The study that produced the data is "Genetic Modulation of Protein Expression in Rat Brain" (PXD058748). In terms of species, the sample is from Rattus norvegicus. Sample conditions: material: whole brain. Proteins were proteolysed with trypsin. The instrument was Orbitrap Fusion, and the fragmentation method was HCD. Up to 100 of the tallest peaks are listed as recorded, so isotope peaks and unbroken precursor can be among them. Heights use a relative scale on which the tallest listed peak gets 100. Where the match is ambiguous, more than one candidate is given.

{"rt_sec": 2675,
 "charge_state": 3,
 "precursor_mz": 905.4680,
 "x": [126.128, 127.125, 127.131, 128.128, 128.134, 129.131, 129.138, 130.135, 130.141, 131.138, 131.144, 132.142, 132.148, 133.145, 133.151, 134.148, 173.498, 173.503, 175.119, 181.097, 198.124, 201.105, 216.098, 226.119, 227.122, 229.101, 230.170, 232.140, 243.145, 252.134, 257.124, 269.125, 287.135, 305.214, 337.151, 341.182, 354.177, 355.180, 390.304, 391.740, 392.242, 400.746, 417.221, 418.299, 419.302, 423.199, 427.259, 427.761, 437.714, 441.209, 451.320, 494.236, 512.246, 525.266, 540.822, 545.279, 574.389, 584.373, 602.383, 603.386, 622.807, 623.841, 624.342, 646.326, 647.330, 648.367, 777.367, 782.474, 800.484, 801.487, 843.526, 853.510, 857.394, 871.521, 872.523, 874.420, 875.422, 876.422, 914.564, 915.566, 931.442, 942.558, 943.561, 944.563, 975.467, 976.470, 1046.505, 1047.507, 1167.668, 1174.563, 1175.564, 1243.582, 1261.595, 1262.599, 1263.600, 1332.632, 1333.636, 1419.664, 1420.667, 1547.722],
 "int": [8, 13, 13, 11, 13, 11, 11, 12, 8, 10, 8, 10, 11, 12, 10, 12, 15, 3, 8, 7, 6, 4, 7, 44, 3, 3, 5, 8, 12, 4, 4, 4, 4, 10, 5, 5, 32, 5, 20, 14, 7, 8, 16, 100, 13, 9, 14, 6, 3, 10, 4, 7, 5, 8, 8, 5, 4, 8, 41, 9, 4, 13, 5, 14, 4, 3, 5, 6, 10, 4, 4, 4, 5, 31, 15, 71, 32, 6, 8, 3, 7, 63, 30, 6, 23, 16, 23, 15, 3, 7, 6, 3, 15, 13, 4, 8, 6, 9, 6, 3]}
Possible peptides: {"(+304.21)-LPSPTAAPQQSASQATPMTQGQGR": 0.99}
Modifications: a TMTpro tag on the N-terminus
Formula: C107[13C]7H189N33[15N]2O39S
Calculated mass: 2713.3778 Da
Mass error: +1.6 ppm
Matched intensity: 87%
Backbone bonds with an ion: 19 of 23
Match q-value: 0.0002
Protein: Synapsin-1 (Syn1, P09951)
Residues: 506-529
Species: Rattus norvegicus
Measured neutral mass: 2713.382 Da
Order taken from the database: P2-S3, P4-T5, P8-Q9, G21-Q22
Labelled peaks: 126.128 (tag reporter); 127.125 (tag reporter); 127.131 (tag reporter); 128.128 (tag reporter); 128.134 (tag reporter); 129.131 (tag reporter); 129.138 (tag reporter); 130.135 (tag reporter); 130.141 (tag reporter); 131.138 (tag reporter); 131.144 (tag reporter); 132.142 (tag reporter); 132.148 (tag reporter); 133.145 (tag reporter); 133.151 (tag reporter); 134.148 (tag reporter); 175.119 (y1); 198.124 (int PQ-CO); 201.105 (int PM-CO); 216.098 (int QS); 226.119 (int PQ); 227.122 (int PQ isotope); 229.101 (int PM); 232.140 (y2); 257.124 (int QQ); 269.125 (int QSA-H2O); 287.135 (int QSA); 305.214 (cleaved tag); 341.182 (int PTAA); 354.177 (int PQQ); 355.180 (int PQQ isotope); 390.304 (a1); 417.221 (y4); 418.299 (b1); 419.302 (b1 isotope); 437.714 (y8++); 441.209 (int PQQS); 512.246 (int PQQSA); 525.266 (int PSPTAA); 545.279 (y5); 574.389 (a3); 584.373 (b3-H2O); 602.383 (b3); 603.386 (b3 isotope); 646.326 (y6); 647.330 (y6 isotope); 777.367 (y7); 782.474 (b5-H2O); 800.484 (b5); 801.487 (b5 isotope); 843.526 (a6); 853.510 (b6-H2O); 857.394 (y8-NH3); 871.521 (b6); 872.523 (b6 isotope); 874.420 (y8); 875.422 (y8 isotope); 876.422 (y8 2nd isotope); 914.564 (a7); 915.566 (a7 isotope); 942.558 (b7); 943.561 (b7 isotope); 944.563 (b7 2nd isotope); 975.467 (y9); 976.470 (y9 isotope); 1046.505 (y10); 1047.507 (y10 isotope); 1167.668 (b9); 1174.563 (y11); 1175.564 (y11 isotope); 1243.582 (y12-H2O); 1261.595 (y12); 1262.599 (y12 isotope); 1263.600 (y12 2nd isotope); 1332.632 (y13); 1333.636 (y13 isotope); 1419.664 (y14); 1420.667 (y14 isotope); 1547.722 (y15)